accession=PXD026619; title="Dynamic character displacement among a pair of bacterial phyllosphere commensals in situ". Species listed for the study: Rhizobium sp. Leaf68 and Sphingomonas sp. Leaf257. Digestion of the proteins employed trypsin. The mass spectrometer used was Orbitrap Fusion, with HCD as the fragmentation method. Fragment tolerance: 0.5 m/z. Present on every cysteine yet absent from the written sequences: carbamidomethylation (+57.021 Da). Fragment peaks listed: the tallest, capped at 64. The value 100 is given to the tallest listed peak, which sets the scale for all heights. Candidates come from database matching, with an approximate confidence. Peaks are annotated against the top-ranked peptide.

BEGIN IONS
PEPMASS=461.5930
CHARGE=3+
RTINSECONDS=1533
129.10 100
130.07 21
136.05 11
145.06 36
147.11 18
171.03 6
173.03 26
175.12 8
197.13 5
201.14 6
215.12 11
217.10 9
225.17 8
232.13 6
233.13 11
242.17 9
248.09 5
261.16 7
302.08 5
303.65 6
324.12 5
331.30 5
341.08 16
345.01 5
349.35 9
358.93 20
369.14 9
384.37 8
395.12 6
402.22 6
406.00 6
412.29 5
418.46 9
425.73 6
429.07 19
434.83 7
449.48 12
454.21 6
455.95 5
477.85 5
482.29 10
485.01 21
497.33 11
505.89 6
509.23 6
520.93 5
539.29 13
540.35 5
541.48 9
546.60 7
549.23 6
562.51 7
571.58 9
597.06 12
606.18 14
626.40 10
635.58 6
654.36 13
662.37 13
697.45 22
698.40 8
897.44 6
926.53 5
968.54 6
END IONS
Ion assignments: 147.11 y_1 | 331.30 y_3 | 402.22 y_4 | 539.29 y_5 | 654.36 y_6 | 384.37 y_7++ | 434.83 y_8++ | 520.93 y_10++ | 571.58 y_11++ | 635.58 y_12++ | 242.17 b_2 | 129.10 y_1-H2O | 626.40 y_12-H2O++ | 225.17 b_2-NH3 | 497.33 b_5-H2O | 482.29 b_9-H2O++ | 540.35 y_5 M+1
Best match: LKTDGTIDHAALK
Probability correct: 0.99
Modified residues: none
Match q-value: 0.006
Protein: Large ribosomal subunit protein uL15 (rplO, A0A147J9D6)
Location: 90-102
Residues whose order the peaks leave open: D4-G5, A11-L12